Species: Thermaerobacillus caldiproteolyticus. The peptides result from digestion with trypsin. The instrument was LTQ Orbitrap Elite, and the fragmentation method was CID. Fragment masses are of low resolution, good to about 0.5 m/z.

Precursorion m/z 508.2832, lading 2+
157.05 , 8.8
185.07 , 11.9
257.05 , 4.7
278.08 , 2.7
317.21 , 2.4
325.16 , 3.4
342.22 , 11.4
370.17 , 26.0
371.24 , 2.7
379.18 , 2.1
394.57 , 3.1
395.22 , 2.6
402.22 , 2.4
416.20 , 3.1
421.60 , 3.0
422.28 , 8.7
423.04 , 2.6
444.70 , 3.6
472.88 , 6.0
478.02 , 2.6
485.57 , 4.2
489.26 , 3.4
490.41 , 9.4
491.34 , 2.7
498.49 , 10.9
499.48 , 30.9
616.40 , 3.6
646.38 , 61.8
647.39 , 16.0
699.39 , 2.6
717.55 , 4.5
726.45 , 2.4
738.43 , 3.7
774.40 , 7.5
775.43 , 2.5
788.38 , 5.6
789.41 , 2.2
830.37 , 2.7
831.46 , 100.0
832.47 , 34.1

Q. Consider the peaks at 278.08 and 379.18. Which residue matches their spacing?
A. For a gap of 101.10, the match is threonine (T), with residue mass 101.05.

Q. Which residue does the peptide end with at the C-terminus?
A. Lysine, i.e. K.

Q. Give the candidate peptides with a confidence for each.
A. ALGGAPVATMK [confident, 99%]

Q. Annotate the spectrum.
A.
ion	m/z
y9	831.46
y6	646.38
y9 isotope	832.47
prec-H2O^2+	499.48
b5	370.17
y6 isotope	647.39
b2	185.07
a5	342.22
a2	157.05
y8	774.40
y10^2+	472.88
y7	717.55
b9	738.43
y9^2+	416.20
y2	278.08
b5 isotope	371.24
y7-H2O	699.39
y8 isotope	775.43
y3	379.18